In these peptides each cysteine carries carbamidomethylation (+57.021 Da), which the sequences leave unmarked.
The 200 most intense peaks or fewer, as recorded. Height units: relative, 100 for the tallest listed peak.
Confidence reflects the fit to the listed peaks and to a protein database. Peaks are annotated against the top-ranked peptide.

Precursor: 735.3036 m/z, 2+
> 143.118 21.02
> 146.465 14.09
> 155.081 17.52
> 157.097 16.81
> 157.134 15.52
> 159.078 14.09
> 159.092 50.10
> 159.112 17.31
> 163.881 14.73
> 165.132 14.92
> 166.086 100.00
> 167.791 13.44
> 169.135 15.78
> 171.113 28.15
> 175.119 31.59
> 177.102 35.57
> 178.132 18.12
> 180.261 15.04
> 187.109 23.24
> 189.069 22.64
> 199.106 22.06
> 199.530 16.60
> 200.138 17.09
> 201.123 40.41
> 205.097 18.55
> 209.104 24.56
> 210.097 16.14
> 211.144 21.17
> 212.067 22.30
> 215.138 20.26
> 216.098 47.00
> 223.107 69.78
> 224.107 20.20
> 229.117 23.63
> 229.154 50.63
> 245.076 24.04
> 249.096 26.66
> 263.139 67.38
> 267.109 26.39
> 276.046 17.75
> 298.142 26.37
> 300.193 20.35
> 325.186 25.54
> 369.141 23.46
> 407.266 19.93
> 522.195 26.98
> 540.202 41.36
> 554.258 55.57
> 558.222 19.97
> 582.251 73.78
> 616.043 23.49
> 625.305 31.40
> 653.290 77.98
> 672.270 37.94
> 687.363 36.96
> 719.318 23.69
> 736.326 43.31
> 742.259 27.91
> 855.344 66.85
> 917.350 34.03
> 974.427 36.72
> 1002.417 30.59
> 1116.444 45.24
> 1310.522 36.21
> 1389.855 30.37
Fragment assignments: 166.086 [y1] | 201.123 [b2] | 205.097 [y2-H2O] | 223.107 [y2] | 298.142 [b3-H2O] | 554.258 [a5] | 582.251 [b5] | 653.290 [b6] | 855.344 [b8] | 1002.417 [b9] | 1116.444 [b10]
Hits: {"LSDEHASDFNMGF": 0.99}
PTMs: none | Precursor mass error: -0.2 ppm | Intensity explained: 30% | Cleavages seen: 8 of 12 | From protein: Heat shock protein 60 (MMYC01_201385, A0A175WCI9) | Organism: Madurella mycetomatis | Measured neutral mass: 1468.593 Da | Specificity: one end was not made by the enzyme | Order taken from the database: L1-S2, D3-H5, S7-D8

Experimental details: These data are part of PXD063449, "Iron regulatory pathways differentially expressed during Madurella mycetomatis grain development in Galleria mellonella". Sample from Madurella mycetomatis. Sample details: strain: MM55; material: mycelia; treatment: iron limitation; time: 7 days; medium: iron-deplete yeast nitrogen base with glucose and glutamine, pH 6.5; extract: SDS lysate, FASP tryptic digest. The protease used was trypsin. Instrument = Q Exactive; fragmentation = HCD.